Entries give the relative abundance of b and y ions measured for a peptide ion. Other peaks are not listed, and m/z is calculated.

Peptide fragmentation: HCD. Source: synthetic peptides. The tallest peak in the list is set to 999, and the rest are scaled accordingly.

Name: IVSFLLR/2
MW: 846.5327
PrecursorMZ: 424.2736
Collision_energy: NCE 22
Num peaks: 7
213.16 260 b2
288.20 10 y2
300.19 20 b3
401.29 30 y3
548.36 50 y4
635.39 999 y5
734.46 120 y6

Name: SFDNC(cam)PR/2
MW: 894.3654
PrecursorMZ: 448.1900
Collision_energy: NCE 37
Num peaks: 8
175.12 140 y1
235.11 140 b2
272.17 280 y2
350.13 20 b3
432.20 140 y3
546.25 819 y4
661.27 999 y5
808.34 40 y6

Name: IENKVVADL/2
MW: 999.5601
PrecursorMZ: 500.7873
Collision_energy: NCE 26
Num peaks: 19
132.10 440 y1
243.13 569 b2
247.13 629 y2
318.17 140 y3
342.21 110 b6 2+
357.18 50 b3
377.73 10 b7 2+
417.23 50 y4
435.24 280 b8 2+
444.25 20 y8 2+
485.27 100 b4
516.30 30 y5
584.34 280 b5
644.40 90 y6
683.41 410 b6
754.45 400 b7
758.44 999 y7
869.47 669 b8
887.48 629 y8

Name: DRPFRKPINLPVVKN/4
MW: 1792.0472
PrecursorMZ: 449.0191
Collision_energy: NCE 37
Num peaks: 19
133.06 190 y1
261.16 619 y2
272.14 190 b2
278.68 330 y5 2+
336.68 170 b5 2+
360.22 460 y3
375.55 70 b9 3+
400.73 180 b6 2+
413.24 40 b10 3+
445.59 20 b11 3+
459.29 150 y4
505.80 370 b8 2+
516.26 20 b4
556.35 470 y5
562.82 999 b9 2+
619.36 90 b10 2+
667.89 40 b11 2+
672.36 60 b5
717.42 40 b12 2+

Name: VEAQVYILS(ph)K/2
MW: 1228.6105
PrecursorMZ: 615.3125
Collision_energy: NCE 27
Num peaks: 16
147.11 40 y1
229.12 999 b2
300.16 160 b3
314.11 100 y2
427.20 50 y3
428.21 200 b4
501.26 20 y8 2+
527.28 90 b5
540.28 80 y4
690.35 30 b6
703.34 290 y5
802.41 230 y6
803.43 150 b7
930.47 50 y7
1001.51 440 y8
1130.55 60 y9

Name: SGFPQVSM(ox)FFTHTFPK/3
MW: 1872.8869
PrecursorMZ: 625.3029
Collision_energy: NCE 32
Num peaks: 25
145.06 121 b2
147.11 165 y1
244.17 900 y2
292.13 230 b3
315.17 77 y5 2+
365.70 44 y6 2+
391.23 219 y3
439.23 44 y7 2+
492.28 154 y4
512.77 33 y8 2+
517.24 33 b5
586.28 66 y9 2+
629.34 187 y5
629.80 318 y10 2+
679.33 406 y11 2+
703.34 110 b7
730.39 362 y6
743.36 219 y12 2+
791.89 999 y13 2+
877.46 208 y7
997.44 22 b9
1024.53 252 y8
1171.56 33 y9
1258.59 230 y10
1357.66 154 y11